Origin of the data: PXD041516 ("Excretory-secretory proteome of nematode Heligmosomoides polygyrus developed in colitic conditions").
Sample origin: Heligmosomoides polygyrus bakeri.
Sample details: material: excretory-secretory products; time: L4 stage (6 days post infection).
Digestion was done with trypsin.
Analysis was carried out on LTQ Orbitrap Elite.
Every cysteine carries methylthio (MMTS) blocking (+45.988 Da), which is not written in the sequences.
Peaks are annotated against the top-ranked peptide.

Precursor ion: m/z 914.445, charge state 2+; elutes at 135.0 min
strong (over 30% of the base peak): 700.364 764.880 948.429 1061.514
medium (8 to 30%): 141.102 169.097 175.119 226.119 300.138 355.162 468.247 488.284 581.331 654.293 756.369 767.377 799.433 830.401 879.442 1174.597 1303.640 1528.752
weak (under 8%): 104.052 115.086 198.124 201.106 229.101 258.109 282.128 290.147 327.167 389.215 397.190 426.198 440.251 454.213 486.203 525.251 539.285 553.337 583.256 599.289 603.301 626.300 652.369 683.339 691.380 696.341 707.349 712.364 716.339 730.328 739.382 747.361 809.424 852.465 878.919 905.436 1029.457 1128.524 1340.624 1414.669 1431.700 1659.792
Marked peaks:
175.119 y1 +R
290.147 y2 +D
389.215 y3 +V
488.284 y4 +V
700.364 y6 +PD
799.433 y7 +V
948.429 y8 +C
1061.514 y9 +I
1174.597 y10 +L
1303.640 y11 +E
1431.700 y12 +Q
1528.752 y13 +P
764.880 y13^2+
1659.792 y14 +M
830.401 y14^2+
878.919 y15^2+ +P
169.097 b2 +AP
300.138 b3 +M
397.190 b4 +P
525.251 b5 +Q
654.293 b6 +E
767.377 b7 +L
1029.457 b9 +IC
1128.524 b10 +V
683.339 y6-NH3
1414.669 y12-NH3
707.349 y12-H2O^2+
756.369 y13-NH3^2+
282.128 b3-H2O
141.102 a2
626.300 a6
739.382 a7
905.436 parent-H2O^2+
198.124 PQ-CO internal
201.106 PM-CO internal
226.119 PQ internal
229.101 PM internal
258.109 QE internal
355.162 PQE internal
454.213 PMPQ internal
468.247 PQEL internal
486.203 MPQE internal
581.331 PQELI internal
583.256 PMPQE internal
696.341 PMPQEL internal
730.328 PQELIC internal
104.052 immonium M
Matches:
1) APMPQELICVPDVVDR, probability 99%
Molecular formula: C78H130N20O24S3 | Calculated mass: 1826.8729 Da | Explained intensity: 94% | Bond coverage: 14 of 15 | Protein match: Apyrase-3 (apy-3, G4WZX9) | Residues: 24-39 | Taxon: Heligmosomoides polygyrus | Neutral mass: 1826.875 Da | Cleavage: one end was not made by the enzyme